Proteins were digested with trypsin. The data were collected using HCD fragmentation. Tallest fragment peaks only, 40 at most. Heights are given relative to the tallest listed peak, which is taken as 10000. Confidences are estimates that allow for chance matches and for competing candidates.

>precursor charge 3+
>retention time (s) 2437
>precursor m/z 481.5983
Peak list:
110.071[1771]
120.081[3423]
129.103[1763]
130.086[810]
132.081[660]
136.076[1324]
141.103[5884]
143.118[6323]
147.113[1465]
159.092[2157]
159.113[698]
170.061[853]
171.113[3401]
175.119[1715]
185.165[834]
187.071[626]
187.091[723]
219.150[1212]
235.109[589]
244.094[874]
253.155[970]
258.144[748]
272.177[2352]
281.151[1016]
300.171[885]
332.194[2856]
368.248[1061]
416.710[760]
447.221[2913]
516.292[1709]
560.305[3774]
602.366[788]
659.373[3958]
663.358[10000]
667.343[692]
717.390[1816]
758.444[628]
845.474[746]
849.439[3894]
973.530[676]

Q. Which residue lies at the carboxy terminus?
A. Lysine [K].

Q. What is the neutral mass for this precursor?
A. The calculation (m/z − 1.00728) × 3 returns 1441.773 Da.

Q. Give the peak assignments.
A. 147.11: y1 +K, 332.19: y3 +GQ, 447.22: y4 +D, 560.31: y5 +L, 659.37: y6 +V, 758.44: y7 +V, 845.47: y8 +S, 973.53: y10 +GA, 171.11: b2 +AV, 129.10: y1-H2O, 130.09: y1-NH3, 258.14: y2-NH3, 667.34: b8-H2O, 143.12: a2, 244.09: internal-GEG

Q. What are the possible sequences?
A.
  AVLGEGASVVLDGQK [firm]

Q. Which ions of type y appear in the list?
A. y1, y3, y4, y5, y6, y7, y8 and y10.

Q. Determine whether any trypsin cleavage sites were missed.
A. None present.

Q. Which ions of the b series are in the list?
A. b2.

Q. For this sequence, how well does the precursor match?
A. That is an error of -3.2 ppm, since the calculated m/z is 481.5998.